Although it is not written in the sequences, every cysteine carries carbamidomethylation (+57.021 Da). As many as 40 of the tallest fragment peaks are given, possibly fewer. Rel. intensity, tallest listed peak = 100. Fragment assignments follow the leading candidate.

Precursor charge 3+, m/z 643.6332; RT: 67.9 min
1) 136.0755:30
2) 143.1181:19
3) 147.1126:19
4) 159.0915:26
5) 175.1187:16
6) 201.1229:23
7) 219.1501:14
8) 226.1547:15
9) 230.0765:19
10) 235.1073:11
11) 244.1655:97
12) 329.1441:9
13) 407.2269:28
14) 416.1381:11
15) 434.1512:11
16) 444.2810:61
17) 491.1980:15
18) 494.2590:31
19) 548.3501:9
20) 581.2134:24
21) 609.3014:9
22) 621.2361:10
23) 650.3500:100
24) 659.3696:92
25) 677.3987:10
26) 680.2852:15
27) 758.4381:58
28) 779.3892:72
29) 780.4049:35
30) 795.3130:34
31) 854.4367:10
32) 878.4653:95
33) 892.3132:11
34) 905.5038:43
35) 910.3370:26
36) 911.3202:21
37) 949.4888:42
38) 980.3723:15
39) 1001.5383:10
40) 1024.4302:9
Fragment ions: y1 +K 147.1126; y2 +P 244.1655; y3 +Y 407.2269; y4 +S 494.2590; y6 +GV 650.3500; y7 +E 779.3892; y8 +V 878.4653; y9 +A 949.4888; b3 +CSW 434.1512; b4 +F 581.2134; b5 +V 680.2852; b6 +D 795.3130; y2-18 226.1547; b3-18 416.1381; b7-17 892.3132; internal DN 230.0765; internal VDN 329.1441; imm Y 136.0755; imm W 159.0915
Likeliest peptide: CSWFVDNAAVEGVSYPK [0.99]
PTMs: only the fixed ones
Calculated monoisotopic mass: 1927.8774 Da
Precursor error: +0.2 ppm
Bonds covered: 12 of 16
Species: Sordaria macrospora
Precursor neutral mass: 1927.878 Da
Residues whose order the peaks leave open: C1-W3, N7-A8, G12-V13

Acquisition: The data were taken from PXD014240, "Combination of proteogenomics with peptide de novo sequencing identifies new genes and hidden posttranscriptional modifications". The biological source of the sample is Sordaria macrospora. Experimental condition: strain: R19027 (wild type); genotype: wild type; genome: PRJNA391581; material: mycelium; time: 7 days; medium: BMM liquid medium; method: trypsin digestion, pH 8. The proteins underwent trypsin digestion.